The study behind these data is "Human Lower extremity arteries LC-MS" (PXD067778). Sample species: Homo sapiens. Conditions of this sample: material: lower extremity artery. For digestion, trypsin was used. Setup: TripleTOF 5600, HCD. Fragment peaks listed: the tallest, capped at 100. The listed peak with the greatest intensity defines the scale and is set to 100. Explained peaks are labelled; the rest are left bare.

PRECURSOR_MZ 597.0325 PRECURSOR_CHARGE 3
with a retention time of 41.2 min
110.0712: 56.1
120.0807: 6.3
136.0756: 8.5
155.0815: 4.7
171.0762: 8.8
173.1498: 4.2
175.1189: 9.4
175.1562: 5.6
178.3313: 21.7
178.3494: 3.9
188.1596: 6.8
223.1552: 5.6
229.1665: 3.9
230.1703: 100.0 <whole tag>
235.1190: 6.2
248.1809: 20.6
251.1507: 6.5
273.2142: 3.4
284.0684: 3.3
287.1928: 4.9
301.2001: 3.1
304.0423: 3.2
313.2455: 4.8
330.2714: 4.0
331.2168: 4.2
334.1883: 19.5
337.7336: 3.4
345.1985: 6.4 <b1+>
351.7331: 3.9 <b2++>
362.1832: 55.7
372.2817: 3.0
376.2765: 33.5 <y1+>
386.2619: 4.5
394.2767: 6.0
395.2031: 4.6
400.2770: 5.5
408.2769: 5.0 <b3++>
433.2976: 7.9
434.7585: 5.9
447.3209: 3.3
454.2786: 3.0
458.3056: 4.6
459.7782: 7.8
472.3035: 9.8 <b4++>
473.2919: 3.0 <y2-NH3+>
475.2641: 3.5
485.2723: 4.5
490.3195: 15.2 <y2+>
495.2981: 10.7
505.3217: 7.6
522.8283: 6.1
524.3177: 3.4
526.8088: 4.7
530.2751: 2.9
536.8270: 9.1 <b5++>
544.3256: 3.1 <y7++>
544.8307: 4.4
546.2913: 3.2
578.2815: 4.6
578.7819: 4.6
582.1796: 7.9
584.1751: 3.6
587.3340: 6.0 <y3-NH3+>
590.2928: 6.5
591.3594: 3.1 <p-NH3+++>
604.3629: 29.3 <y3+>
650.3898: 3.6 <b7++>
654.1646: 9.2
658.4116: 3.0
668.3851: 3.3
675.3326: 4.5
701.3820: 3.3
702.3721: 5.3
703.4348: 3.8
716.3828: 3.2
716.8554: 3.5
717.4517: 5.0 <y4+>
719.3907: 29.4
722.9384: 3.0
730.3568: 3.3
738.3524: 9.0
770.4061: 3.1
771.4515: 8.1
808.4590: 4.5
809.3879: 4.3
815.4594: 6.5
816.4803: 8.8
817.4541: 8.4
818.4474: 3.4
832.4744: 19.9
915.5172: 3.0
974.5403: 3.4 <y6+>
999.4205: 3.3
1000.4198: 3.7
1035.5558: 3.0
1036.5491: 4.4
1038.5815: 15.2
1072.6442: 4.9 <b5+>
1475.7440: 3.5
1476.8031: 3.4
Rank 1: (+229.16)-DK(+229.16)IQEINNK(+229.16) (99%)
Modifications: a TMT 6/10/11-plex tag on the N-terminus, a TMT 6/10/11-plex tag on K2 and a TMT 6/10/11-plex tag on K9; Monoisotopic mass: 1788.0714 Da; Share of listed intensity explained: 28%; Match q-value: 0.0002; Protein match: Laminin subunit alpha-4 (LAMA4, Q16363); Organism: Homo sapiens; Precursor neutral mass: 1788.076 Da; Residues whose order the peaks leave open: none